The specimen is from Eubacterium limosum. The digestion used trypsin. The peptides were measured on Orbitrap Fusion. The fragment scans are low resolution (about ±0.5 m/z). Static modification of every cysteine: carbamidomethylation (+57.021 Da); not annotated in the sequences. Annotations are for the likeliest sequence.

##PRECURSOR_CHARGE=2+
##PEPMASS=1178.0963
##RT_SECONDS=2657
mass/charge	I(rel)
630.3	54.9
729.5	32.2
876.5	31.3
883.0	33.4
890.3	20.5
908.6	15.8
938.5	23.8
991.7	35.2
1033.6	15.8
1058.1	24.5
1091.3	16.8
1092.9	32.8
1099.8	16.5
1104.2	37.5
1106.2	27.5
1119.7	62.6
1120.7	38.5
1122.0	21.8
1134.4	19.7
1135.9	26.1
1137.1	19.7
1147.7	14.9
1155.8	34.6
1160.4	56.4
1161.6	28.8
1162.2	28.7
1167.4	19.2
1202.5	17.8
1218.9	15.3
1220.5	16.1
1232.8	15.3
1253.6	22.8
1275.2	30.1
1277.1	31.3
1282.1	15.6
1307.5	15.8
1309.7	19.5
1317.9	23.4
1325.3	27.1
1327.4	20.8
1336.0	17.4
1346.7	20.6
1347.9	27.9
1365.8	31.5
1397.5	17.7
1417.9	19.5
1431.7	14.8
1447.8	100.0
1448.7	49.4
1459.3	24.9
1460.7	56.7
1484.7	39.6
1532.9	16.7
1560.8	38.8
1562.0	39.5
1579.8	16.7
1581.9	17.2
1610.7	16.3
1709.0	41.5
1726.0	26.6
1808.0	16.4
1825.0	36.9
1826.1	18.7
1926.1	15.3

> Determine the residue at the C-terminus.
Residue: arginine (R).

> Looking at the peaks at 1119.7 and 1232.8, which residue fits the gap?
Spacing 113.1 -> leucine or isoleucine (L/I), residue mass 113.1.

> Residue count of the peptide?
Length: 21 residues.

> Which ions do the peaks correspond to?
y6 (729.5) | y7 (876.5) | y8 (991.7) | y9 (1119.7) | y10 (1232.8) | y12 (1447.8) | y13 (1560.8) | y19++ (1106.2) | b9 (908.6) | b16 (1726.0) | b17 (1825.0) | b17-NH3 (1808.0) | y5 or b7-H2O (630.3) | y11 or b13-H2O (1346.7) | y9 iso1 (1120.7) | y12 iso1 (1448.7) | y13 iso1 (1562.0) | b17 iso1 (1826.1)

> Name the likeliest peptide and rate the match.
{"GSLSSESFITNIQDFVVNLER": "99%"}

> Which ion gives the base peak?
mz=1447.8; ion=y12; description=the last 12 residues (TNIQDFVVNLER), charge 1+